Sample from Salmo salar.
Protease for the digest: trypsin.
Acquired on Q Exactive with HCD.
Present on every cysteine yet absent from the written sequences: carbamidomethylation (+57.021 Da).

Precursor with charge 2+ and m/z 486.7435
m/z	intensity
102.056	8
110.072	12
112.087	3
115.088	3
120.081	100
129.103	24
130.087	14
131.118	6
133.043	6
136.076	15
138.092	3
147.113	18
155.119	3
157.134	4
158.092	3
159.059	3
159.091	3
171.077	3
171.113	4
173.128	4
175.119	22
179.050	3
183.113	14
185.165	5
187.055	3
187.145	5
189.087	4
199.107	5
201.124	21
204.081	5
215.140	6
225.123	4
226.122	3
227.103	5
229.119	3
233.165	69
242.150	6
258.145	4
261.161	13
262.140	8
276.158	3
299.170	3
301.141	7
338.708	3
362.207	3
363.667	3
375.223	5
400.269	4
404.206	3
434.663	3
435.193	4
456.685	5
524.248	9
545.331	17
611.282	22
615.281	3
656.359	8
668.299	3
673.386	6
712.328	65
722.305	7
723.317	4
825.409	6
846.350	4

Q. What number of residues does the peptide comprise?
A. Its length is 8 residues.

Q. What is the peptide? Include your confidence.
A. FLTSGYQ[+0.9840]R
Confidence: probable

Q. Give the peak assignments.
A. 120.081 -> immonium F; 233.165 -> a2+; 712.328 -> y6+; 175.119 -> y1+; 611.282 -> y5+; 136.076 -> immonium Y; 261.161 -> b2+; 524.248 -> y4+; 825.409 -> y7+; 215.140 -> int LT; 187.145 -> int LT-CO; 189.087 -> int TS; 171.077 -> int TS-H2O; 404.206 -> y7-H2O++; 112.087 -> immonium R-NH3; 158.092 -> y1-NH3+; 362.207 -> b3+

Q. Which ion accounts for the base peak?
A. The ion immonium F accounts for m/z 120.081: the immonium ion of phenylalanine.